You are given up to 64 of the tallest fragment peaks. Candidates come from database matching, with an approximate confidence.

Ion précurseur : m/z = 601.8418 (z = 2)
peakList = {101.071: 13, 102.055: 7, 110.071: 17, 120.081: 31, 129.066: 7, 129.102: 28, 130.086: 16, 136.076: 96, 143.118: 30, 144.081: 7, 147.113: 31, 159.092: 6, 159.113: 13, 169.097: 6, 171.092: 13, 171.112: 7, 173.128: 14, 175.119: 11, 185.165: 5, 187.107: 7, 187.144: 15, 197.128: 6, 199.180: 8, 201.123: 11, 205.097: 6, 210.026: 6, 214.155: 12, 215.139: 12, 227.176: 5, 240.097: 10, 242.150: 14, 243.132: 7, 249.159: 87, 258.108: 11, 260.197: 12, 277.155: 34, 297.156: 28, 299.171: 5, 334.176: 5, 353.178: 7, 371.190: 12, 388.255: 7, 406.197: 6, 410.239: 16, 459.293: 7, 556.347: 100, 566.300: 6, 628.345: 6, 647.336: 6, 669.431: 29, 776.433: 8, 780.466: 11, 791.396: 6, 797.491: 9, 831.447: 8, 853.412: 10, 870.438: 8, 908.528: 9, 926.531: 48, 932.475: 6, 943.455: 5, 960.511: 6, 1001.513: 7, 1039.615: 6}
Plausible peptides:
* YLEQLPAQLK, confident, 99%
Elemental formula: C56H91N13O16
Precursor error: -1.4 ppm
Share of listed intensity explained: 68%
Bonds covered: 9 of 9
Taxon: Mus musculus
Observed mass: 1201.669 Da
Termini: one end was not made by the enzyme
Order not fixed by the main ion series: none
Assignments: 101.071 [immonium Q] | 102.055 [immonium E] | 129.102 [y1-H2O] | 130.086 [y1-NH3] | 136.076 [immonium Y] | 147.113 [y1] | 169.097 [int(PA)] | 214.155 [int(QL-CO)] | 215.139 [int(LE-CO)] | 240.097 [int(EQ-H2O)] | 242.150 [int(QL)] | 243.132 [int(LE)] | 249.159 [a2] | 258.108 [int(EQ)] | 260.197 [y2] | 277.155 [b2] | 297.156 [int(PAQ)] | 371.190 [int(LEQ)] | 388.255 [y3] | 406.197 [b3] | 410.239 [int(QLPA)] | 459.293 [y4] | 556.347 [y5] | 647.336 [b5] | 669.431 [y6] | 780.466 [y7-NH3] | 797.491 [y7] | 908.528 [y8-H2O] | 926.531 [y8] | 1039.615 [y9]

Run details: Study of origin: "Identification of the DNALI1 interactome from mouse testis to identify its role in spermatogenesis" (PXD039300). The sample derives from Mus musculus. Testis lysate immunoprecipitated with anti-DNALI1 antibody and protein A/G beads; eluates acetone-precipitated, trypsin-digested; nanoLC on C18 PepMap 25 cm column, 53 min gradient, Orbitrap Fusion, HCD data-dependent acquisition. Sample conditions: material: testis; genotype: Dnali1 knockout; treatment: anti-DNALI1 immunoprecipitation; extract: anti-DNALI1 immunoprecipitate; method: Orbitrap Fusion HCD DDA. Proteins were digested with trypsin. Fragment peaks have been charge-reduced to 1+ wherever their charge could be determined.